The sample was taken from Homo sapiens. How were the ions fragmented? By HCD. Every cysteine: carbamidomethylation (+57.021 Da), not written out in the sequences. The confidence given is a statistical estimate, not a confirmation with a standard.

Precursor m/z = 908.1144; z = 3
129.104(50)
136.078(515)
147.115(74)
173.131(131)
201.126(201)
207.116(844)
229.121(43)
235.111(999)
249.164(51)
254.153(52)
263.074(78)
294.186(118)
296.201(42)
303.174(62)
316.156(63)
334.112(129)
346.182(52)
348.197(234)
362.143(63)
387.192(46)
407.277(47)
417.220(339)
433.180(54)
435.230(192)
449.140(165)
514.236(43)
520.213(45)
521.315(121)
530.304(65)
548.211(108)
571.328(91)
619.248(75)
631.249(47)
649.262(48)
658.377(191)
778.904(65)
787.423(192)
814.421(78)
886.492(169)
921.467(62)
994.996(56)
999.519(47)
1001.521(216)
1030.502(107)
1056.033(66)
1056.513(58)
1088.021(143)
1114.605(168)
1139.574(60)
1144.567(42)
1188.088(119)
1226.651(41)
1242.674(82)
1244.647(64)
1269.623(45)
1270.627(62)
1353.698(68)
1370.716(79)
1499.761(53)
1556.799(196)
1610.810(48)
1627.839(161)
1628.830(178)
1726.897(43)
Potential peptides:
1. AYLSIDAM(ox)DVAGEQQLDVEHNLFK | secure
Calculated mass: 2721.2956 Da
Mass error: +9.5 ppm
Intensity explained: 85%
Bond coverage: 21 of 23
Identified fragments:
b_2: 235.111
a_2: 207.116
Imm-Y: 136.078
b_4-18: 417.220
b_3: 348.197
y_8: 1001.521
int. LS: 201.126
y_13: 1556.799
y_6: 787.423
b_4: 435.230
y_5: 658.377
y_14 13C: 1628.830
y_7: 886.492
y_9: 1114.605
int. DAM(ox)D: 449.140
y_14: 1627.839
y_19^2: 1088.021
int. LS-28: 173.131
int. DAM(ox): 334.112
y_4: 521.315
y_21^2: 1188.088
y_2: 294.186
y_18^2: 1030.502
y_10: 1242.674
y_11: 1370.716
int. M(ox)D: 263.074
y_14^2: 814.421
y_1: 147.115
y_11-17: 1353.698
y_13^2: 778.904
b_5-18: 530.304
int. SID: 316.156
int. M(ox)DV: 362.143
y_16^2: 921.467
y_17^2: 994.996
int. AM(ox)DV: 433.180
y_12: 1499.761
y_1-18: 129.104
y_14-17: 1610.810
int. SIDA: 387.192
y_15: 1726.897
int. ID: 229.121
y_20^2: 1144.567